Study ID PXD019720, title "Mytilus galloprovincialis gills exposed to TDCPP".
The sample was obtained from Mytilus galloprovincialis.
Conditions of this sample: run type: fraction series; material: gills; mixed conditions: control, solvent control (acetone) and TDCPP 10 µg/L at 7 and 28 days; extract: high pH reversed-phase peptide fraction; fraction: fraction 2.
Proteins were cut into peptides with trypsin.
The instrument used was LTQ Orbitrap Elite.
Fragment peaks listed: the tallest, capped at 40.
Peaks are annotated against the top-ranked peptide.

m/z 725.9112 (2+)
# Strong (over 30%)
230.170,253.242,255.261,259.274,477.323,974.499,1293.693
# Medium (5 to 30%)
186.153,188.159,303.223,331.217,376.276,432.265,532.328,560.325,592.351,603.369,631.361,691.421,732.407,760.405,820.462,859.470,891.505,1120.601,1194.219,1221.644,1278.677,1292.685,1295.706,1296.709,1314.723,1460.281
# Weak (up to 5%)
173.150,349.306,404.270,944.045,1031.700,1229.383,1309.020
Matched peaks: 376.276 y1 | 477.323 y2 | 592.351 y3 | 691.421 y4 | 820.462 y5 | 891.505 y6 | 1120.601 y8 | 331.217 b1 | 432.265 b2 | 560.325 b3 | 631.361 b4 | 760.405 b5 | 859.470 b6 | 974.499 b7 | 303.223 a1 | 404.270 a2 | 532.328 a3 | 603.369 a4 | 732.407 a5 | 230.170 tag ion
Putative peptide: (tmt)-TTQAEVDTK(tmt)
Chance of being right: 99%
PTMs: a TMT 6/10/11-plex tag on the N-terminus and a TMT 6/10/11-plex tag on K9
Elemental formula: C56[13C]8H109N13[15N]2O22
Calculated monoisotopic mass: 1449.8081 Da
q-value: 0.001
Protein's organism: Mytilus galloprovincialis
Order not fixed by the main ion series: none